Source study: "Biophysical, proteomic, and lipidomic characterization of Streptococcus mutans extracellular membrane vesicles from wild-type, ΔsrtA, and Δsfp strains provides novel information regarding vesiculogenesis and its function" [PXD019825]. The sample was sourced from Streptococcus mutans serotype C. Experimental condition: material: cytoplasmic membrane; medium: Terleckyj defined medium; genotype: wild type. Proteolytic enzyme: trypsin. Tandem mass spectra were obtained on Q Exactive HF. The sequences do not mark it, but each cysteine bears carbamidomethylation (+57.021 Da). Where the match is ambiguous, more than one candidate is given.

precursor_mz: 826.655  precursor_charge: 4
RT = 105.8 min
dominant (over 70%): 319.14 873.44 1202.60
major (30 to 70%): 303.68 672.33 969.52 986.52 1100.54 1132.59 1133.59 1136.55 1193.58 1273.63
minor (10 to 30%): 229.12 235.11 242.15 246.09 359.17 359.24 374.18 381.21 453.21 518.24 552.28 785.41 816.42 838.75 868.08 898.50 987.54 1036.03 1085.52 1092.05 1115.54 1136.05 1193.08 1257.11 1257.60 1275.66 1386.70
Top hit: GFNMLDLGANAENTAHHLHQYAILGSFYAK (90%)
Mods: none
Molecular formula: C149H219N41O43S
Matched intensity: 31%
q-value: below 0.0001
Source protein: Phosphate acyltransferase (plsX, Q8DWL9)
Position in protein: 134-163
Organism: Streptococcus mutans
Precursor neutral mass: 3302.591 Da
Ion assignments: LGA internal 242.15; b3 319.14; NML internal 359.17; y3 381.21; y6 672.33; y7 785.41; y8 898.50; y18^2 1036.03; y19^2 1100.54; y10 1132.59; y10 iso1 1133.59; y21^2 1193.08; y23^2 1257.11